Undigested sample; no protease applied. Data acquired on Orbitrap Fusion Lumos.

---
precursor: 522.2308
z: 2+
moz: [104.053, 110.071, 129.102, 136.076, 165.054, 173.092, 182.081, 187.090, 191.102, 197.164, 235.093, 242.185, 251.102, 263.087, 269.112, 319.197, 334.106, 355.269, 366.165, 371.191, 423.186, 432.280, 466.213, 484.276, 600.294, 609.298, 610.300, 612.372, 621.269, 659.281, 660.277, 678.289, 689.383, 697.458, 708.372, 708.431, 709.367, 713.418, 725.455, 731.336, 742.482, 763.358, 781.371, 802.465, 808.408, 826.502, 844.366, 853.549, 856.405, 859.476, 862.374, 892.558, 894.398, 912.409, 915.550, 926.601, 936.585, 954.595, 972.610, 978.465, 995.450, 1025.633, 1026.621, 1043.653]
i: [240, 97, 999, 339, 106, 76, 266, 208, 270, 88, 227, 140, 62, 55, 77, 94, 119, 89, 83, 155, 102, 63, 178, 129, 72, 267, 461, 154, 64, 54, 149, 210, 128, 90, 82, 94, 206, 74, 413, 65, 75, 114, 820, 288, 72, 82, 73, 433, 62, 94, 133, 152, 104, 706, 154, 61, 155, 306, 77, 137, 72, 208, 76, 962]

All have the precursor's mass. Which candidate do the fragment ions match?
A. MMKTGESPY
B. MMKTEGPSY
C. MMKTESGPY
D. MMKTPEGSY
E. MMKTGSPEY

Candidate B.

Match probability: 99%
What each peak is:
imm M: 104.053
imm Y: 136.076
y1: 182.081
a2: 235.093
y2-H2O: 251.102
b2: 263.087
y2: 269.112
y3: 366.165
y4: 423.186
b5: 621.269
b6-H2O: 660.277
b6: 678.289
y7-H2O: 763.358
y7: 781.371
b8-H2O: 844.366
b8: 862.374
y8-H2O: 894.398
y8: 912.409